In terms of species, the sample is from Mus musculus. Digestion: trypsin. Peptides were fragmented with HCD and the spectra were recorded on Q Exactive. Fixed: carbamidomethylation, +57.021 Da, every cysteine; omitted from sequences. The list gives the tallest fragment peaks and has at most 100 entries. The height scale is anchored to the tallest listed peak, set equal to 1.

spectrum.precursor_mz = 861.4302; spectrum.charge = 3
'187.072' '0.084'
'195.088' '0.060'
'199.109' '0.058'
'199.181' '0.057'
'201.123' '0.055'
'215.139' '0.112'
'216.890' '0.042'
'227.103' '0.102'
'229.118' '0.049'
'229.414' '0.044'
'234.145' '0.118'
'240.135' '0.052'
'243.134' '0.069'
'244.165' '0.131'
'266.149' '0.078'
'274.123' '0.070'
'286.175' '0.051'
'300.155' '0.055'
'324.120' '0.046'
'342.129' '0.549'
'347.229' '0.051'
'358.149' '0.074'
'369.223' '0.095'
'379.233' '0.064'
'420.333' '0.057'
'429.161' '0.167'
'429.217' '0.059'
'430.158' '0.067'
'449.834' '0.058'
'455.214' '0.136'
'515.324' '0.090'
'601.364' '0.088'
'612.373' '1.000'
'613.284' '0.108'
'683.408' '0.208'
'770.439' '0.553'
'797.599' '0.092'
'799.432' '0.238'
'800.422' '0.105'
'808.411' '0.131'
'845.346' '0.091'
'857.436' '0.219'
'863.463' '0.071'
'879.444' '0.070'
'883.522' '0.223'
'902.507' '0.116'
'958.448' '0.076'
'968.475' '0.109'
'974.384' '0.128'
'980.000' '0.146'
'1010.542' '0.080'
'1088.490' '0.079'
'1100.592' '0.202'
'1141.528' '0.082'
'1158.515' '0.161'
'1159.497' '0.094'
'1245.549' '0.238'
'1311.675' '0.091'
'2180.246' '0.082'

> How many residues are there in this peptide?
A total of 25 residues.

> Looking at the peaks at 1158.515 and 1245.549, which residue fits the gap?
The observed gap, 87.034, agrees with the residue mass of serine (S), 87.032.

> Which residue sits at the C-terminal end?
Lysine, written K.

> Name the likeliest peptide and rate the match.
ELGEGEETELASPEDLLSAPPALSK, 99%

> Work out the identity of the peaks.
y2: 234.145
y3: 347.229
y5: 515.324
y6: 612.373
y7: 683.408
y8: 770.439
y9: 883.522
b2: 243.134
b3: 300.155
b8: 845.346
b9: 974.384
b11: 1158.515
b12: 1245.549
y4-NH3(2+): 201.123
a2: 215.139
GE internal: 187.072
PE-CO internal: 199.109
PE internal: 227.103
DL internal: 229.118
APP internal: 266.149
PED-H2O internal: 324.120
PED internal: 342.129
PPAL internal: 379.233
SPED internal: 429.161
PEDL internal: 455.214